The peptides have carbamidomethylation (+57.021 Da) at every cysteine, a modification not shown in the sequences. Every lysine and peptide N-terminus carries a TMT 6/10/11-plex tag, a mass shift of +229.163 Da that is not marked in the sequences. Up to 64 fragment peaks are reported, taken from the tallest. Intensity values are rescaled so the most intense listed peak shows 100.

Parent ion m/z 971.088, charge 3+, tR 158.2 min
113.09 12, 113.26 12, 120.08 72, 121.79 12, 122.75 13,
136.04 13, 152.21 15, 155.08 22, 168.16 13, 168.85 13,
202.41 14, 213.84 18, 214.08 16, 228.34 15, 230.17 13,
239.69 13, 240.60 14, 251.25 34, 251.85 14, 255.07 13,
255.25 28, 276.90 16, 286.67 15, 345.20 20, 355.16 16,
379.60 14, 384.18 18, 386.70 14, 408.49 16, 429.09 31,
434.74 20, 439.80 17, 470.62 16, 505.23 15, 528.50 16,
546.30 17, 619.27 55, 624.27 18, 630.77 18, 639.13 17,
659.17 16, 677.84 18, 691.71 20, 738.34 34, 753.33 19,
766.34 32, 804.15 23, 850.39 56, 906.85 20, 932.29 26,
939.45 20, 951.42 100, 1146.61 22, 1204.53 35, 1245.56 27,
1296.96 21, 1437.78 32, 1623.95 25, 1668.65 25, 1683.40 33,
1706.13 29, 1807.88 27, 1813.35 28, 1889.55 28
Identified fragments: 753.33 y6 | 850.39 y7 | 1204.53 y11 | 345.20 b1 | 505.23 b2 | 619.27 b3 | 766.34 b4 | 951.42 b6 | 1245.56 b8 | 738.34 a4 | 355.16 internal PGAE | 120.08 immonium F | 230.17 intact tag
Putative peptide: DCNFANFFSSGCAPGAEPSSPFCR - 90%
Modifications: only the fixed ones
Molecular formula: C122[13C]4H180N33[15N]O40S3
Bonds covered: 9 of 23
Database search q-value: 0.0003
Protein: Serotransferrin (A0A3Q2DRA0)
Protein's organism: Cyprinodon variegatus
Observed mass: 2910.242 Da
Stretches of unproven order: A5-N6, S9-A13, P14-E17, S19-R24

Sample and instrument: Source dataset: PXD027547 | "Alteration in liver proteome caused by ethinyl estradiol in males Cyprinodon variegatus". Sample organism: Cyprinodon variegatus. The sample: run type: fraction series; material: liver; sex: male; TMT mix: 5 ethinyl estradiol 100 ng/L pools and 5 solvent control (DMSO) pools; time: 7 days exposure. Digest: trypsin. The instrument in this experiment was LTQ Orbitrap Elite.